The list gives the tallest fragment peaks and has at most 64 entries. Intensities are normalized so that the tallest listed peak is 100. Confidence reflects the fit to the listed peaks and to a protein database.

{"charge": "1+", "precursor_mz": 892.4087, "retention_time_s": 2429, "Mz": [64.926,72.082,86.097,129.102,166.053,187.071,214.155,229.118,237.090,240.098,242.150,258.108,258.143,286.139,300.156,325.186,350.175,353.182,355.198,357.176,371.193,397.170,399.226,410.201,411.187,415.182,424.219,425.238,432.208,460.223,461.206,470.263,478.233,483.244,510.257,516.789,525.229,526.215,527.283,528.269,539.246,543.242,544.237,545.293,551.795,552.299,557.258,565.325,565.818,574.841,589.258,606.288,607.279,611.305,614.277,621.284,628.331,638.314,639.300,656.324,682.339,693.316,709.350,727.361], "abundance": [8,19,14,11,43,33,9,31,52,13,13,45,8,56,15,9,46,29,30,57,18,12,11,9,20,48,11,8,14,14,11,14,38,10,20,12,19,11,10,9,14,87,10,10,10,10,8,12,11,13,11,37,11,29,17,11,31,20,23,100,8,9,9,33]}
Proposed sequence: GEVEQIAM(+15.99) (99%)
Modified residues: oxidation on M8 | Theoretical neutral mass: 891.4008 Da | Mass error: +0.7 ppm | Matched intensity: 69% | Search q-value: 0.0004 | Species: Homo sapiens | Observed mass: 891.401 Da | Residues whose order the peaks leave open: G1-E2
Marked peaks: {"72.082": "immonium V", "86.097": "immonium L/I", "166.053": "y1", "187.071": "b2", "214.155": "QI-CO internal", "229.118": "EV internal", "237.090": "y2", "240.098": "EQ-H2O internal", "242.150": "QI internal", "258.108": "EQ internal", "258.143": "a3", "286.139": "b3", "350.175": "y3", "353.182": "EQI-H2O internal", "357.176": "VEQ internal", "371.193": "EQI internal", "397.170": "b4-H2O", "415.182": "b4", "460.223": "y4-H2O", "461.206": "y4-NH3", "470.263": "VEQI internal", "478.233": "y4", "525.229": "b5-H2O", "526.215": "b5-NH3", "543.242": "b5", "607.279": "y5", "628.331": "a6", "638.314": "b6-H2O", "639.300": "b6-NH3", "656.324": "b6", "709.350": "b7-H2O", "727.361": "b7"}

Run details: Sample: Homo sapiens. Recorded for this sample: strain: HMy2.C1R transfected with HLA-B*40:02; material: B lymphoblastoid cells; extract: HLA class I-bound peptides (W6/32 immunoaffinity, acid elution). Enzyme field: none; sample not digested. The instrument in this experiment was Q Exactive; ions were fragmented by HCD.